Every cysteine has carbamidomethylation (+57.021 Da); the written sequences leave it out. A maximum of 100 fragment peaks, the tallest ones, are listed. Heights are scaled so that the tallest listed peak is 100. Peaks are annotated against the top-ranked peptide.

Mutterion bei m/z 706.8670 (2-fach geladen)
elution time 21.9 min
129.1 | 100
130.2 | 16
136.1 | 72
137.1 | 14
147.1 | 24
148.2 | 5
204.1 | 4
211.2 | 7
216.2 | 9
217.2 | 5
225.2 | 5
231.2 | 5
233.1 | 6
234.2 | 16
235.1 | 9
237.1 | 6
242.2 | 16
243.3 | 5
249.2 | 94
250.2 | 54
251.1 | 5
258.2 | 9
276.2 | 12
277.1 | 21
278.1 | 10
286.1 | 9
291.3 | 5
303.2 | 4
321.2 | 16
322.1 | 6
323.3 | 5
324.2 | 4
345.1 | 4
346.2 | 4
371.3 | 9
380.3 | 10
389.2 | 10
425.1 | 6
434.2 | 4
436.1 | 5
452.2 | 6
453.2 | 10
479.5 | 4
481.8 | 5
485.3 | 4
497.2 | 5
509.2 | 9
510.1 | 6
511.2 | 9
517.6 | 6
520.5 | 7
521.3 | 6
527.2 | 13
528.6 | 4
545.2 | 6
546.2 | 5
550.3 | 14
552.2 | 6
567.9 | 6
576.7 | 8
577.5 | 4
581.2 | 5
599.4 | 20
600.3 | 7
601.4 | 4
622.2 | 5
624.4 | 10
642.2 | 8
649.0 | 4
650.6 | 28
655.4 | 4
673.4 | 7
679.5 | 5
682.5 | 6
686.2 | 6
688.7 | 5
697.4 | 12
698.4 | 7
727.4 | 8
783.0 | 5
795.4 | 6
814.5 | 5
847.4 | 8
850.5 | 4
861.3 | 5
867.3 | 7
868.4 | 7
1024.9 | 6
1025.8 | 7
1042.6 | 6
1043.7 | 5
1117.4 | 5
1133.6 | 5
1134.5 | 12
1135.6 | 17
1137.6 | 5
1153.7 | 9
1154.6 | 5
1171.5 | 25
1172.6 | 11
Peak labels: 147.1 = y1; 234.2 = y2; 321.2 = y3; 1042.6 = y9; 371.3 = b3; 727.4 = b6; 129.1 = y1-H2O; 216.2 = y2-H2O; 303.2 = y3-H2O; 434.2 = y4-H2O; 453.2 = b4-NH3; 599.4 = y5 or b5; 1043.7 = y9 isotope
Putative IDs:
1. VRDVEKSFMSSK, probability 99%
Modifications: none
Calculated monoisotopic mass: 1411.7129 Da
Precursor mass error: +4.6 ppm
Intensity explained: 21%
Bond coverage: 5 of 11
Protein: Dynamin-3 (DNM3, Q9UQ16)
Taxon: Homo sapiens
Measured neutral mass: 1411.719 Da

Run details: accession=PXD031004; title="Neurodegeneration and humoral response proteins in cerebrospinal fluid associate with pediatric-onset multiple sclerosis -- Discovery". Taxonomy: Homo sapiens. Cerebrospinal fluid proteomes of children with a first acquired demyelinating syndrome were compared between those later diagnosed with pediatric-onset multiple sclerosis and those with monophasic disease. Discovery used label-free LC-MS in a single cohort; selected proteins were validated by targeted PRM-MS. Sample conditions: material: cerebrospinal fluid; time: first demyelinating attack. The protease here was trypsin. Instrument: Orbitrap Fusion. Fragment masses are of low resolution, good to about 0.5 m/z.